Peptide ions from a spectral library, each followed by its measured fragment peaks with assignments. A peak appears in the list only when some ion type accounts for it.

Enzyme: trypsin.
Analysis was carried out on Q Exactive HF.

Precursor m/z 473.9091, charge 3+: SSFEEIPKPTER
pic 120.081 / 81 = immonium F
pic 147.076 / 35 = a_2
pic 158.092 / 8 = y_1-NH3
pic 175.071 / 8 = b_2
pic 175.119 / 42 = y_1
pic 304.161 / 8 = y_2
pic 364.207 / 8 = y_6++
pic 406.162 / 17 = int. FEE
pic 484.251 / 5 = y_4-H2O
pic 485.238 / 9 = y_4-NH3
pic 502.261 / 50 = y_4
pic 630.358 / 9 = y_5
pic 727.410 / 100 = y_6
pic 840.487 / 6 = y_7
pic 969.529 / 9 = y_8
ID confidence: 99%

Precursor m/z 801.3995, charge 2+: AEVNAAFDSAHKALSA
pic 120.081 / 40 = immonium F
pic 173.092 / 46 = a_2
pic 177.086 / 10 = y_2
pic 201.087 / 100 = b_2
pic 257.124 / 16 = int. NAA
pic 285.156 / 16 = int. VNA
pic 300.154 / 21 = b_3
pic 334.142 / 8 = int. AFD
pic 343.161 / 10 = int. EVN
pic 414.198 / 15 = b_4
pic 485.236 / 15 = b_5
pic 489.306 / 11 = y_5
pic 539.245 / 9 = b_6-NH3
pic 608.350 / 10 = y_6-H2O
pic 626.366 / 12 = y_6
pic 757.361 / 31 = y_15-NH3++
pic 899.458 / 21 = y_9
pic 1046.521 / 11 = y_10
pic 1117.549 / 10 = y_11
ID confidence: 99%